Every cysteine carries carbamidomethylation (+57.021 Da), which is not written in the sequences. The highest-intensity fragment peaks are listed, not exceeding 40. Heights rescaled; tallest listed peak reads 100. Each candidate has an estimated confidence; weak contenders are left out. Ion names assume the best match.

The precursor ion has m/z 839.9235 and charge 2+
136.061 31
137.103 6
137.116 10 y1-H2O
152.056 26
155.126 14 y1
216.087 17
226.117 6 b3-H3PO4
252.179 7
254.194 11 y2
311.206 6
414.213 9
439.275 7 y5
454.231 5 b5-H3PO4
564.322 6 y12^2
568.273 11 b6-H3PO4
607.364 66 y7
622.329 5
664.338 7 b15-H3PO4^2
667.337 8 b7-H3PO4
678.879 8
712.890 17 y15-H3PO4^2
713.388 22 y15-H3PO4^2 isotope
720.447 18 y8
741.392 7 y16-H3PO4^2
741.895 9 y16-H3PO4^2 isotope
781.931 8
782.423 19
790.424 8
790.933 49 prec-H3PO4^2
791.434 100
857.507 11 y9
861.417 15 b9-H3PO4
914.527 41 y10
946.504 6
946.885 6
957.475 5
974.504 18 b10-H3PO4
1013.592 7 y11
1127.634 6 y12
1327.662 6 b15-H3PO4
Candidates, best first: {"VGS[Phospho]LDNVGHLPAGGAVK[Label:13C(6)15N(2)]": "99%"}
Molecular formula: C63[13C]6H116N19[15N]2O25P | Precursor error: -0.4 ppm | Share of listed intensity explained: 59%

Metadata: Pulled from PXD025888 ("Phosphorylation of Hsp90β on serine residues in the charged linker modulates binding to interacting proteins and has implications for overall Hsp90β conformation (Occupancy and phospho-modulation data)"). Organism: Homo sapiens. Source instrument: Orbitrap Fusion.